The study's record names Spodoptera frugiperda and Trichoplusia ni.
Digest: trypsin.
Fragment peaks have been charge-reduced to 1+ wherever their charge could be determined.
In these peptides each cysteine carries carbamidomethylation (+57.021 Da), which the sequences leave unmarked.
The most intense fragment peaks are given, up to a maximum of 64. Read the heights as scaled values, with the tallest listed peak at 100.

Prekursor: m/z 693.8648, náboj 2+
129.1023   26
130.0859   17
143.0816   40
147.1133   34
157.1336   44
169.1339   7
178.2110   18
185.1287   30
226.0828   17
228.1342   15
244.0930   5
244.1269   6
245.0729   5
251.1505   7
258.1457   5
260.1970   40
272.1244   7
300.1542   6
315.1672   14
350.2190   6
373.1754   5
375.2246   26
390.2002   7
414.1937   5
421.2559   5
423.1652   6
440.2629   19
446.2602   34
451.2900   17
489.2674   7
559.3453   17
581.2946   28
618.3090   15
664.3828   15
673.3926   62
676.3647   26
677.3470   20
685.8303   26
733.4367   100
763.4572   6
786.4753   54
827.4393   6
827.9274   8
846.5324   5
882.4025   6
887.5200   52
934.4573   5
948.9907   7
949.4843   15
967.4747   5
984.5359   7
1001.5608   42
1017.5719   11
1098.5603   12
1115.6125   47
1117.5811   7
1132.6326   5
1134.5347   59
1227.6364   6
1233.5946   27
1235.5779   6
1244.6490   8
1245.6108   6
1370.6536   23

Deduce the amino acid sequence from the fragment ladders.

Precursor m/z 693.8648 at 2+ works out to 1385.715 Da neutral mass.

y series, reading in from the C-terminus, initial value water plus a proton (19.018):
y1 147.1133: +128.0955 = K
y2 260.1970: +113.0837 = L/I
y3 375.2246: +115.0276 = D
y4 446.2602: +71.0356 = A
y5 559.3453: +113.0851 = L/I
y6 673.3926: +114.0473 = N
y7 786.4753: +113.0827 = L/I
y8 887.5200: +101.0447 = T
y9 1001.5608: +114.0408 = N
y10 1115.6125: +114.0517 = N
y11 1244.6490: +129.0365 = E
Remaining mass between the last y ion and MH+: 142.07 = a mass that would fit A + A

b ions, from the N-terminus, starting at a proton (1.007):
b2 143.0816: +142.0743 = a mass that would fit A + A
b3 272.1244: +129.0428 = E

So far the sequence reads <gap 142.0743>ENNTLNLADLK, with masses in place of the unread parts. L = Leu or Ile.

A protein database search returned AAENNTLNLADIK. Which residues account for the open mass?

The gap of 142.0743 is AA, calculated 142.074.
The whole peptide comes to 1385.715 Da, against 1385.715 measured.

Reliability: secure
What each peak is:
673.3926 → y6
786.4753 → y7
887.5200 → y8
1115.6125 → y10
157.1336 → LA-CO internal
1001.5608 → y9
143.0816 → b2
260.1970 → y2
446.2602 → y4
147.1133 → y1
185.1287 → LA internal
129.1023 → y1-H2O
375.2246 → y3
559.3453 → y5
130.0859 → y1-NH3
226.0828 → EN-H2O internal
228.1342 → LN internal
1244.6490 → y11
984.5359 → y9-NH3
272.1244 → b3
300.1542 → LAD internal
244.1269 → a3
244.0930 → EN internal